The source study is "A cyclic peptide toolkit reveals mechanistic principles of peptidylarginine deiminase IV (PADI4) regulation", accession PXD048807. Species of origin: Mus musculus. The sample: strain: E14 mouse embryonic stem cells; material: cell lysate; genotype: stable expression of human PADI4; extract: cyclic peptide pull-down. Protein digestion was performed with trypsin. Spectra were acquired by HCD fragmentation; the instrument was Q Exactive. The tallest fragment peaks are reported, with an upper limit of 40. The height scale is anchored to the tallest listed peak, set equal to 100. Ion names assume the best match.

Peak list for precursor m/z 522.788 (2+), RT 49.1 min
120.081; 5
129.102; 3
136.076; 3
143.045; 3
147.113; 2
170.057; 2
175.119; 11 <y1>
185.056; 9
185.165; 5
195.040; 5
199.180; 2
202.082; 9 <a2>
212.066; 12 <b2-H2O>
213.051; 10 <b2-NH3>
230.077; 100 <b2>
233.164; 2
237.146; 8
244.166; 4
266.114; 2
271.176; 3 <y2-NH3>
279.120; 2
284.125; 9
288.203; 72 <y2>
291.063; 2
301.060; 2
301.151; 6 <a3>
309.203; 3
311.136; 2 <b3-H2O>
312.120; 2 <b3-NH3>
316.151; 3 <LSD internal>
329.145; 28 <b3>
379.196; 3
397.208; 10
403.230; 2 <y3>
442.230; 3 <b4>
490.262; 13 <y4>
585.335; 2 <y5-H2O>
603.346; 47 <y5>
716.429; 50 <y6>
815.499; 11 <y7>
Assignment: DNVILSDIR, probability 99%
Modifications: none
Calculated mass: 1043.5611 Da
Intensity explained: 82%
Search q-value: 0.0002
Neutral mass: 1043.561 Da